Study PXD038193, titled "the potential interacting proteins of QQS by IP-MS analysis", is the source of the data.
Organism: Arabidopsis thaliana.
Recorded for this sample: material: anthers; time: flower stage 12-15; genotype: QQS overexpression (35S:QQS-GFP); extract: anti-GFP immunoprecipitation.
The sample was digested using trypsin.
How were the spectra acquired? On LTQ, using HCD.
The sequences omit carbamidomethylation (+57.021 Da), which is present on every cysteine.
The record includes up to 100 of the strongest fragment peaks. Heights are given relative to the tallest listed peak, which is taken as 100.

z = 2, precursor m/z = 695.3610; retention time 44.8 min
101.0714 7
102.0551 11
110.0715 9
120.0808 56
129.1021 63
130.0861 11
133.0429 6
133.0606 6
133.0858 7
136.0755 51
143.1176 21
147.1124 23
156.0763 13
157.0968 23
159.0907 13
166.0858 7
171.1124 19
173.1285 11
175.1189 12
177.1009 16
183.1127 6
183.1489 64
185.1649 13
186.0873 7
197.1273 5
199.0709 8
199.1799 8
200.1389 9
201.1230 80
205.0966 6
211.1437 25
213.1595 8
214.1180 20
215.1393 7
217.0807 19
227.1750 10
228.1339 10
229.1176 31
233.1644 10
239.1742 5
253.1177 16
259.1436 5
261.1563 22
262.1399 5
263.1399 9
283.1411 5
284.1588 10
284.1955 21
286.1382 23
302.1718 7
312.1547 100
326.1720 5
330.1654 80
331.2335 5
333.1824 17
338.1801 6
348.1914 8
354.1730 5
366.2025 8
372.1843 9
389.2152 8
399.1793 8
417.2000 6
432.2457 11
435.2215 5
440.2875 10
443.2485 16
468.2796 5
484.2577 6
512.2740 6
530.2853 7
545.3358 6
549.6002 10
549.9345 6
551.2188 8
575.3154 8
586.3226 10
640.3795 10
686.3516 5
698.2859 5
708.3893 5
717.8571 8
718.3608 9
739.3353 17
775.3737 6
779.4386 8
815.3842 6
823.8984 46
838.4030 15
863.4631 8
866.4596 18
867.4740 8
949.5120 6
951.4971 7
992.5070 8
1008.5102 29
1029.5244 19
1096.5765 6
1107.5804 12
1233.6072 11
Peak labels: 147.11 is y1 +K | 262.14 is y2 +D | 432.25 is y4 +VA | 545.34 is y5 +L | 708.39 is y6 +Y | 779.44 is y7 +A | 866.46 is y8 +S | 1029.52 is y9 +Y | 1233.61 is y11 +GF | 157.10 is b2 +GV | 214.12 is b3 +G | 130.09 is y1-17 | 129.10 is a2 | 686.35 is prec-18^2 | 284.20 is int LVA | 286.14 is int VAD | 348.19 is int AYL | 435.22 is int SAYL | 120.08 is imm. F | 136.08 is imm. Y
Match: GVGFYSAYLVADK
How sure: highly likely, 90%
PTMs: none
Elemental formula: C66H96N14O19
Precursor error: +7.1 ppm
Share of listed intensity explained: 26%
Backbone bonds with an ion: 10 of 12
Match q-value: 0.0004
Observed mass: 1388.707 Da
Cleavage: one end was not made by the enzyme
Order taken from the database: G1-V2, V10-A11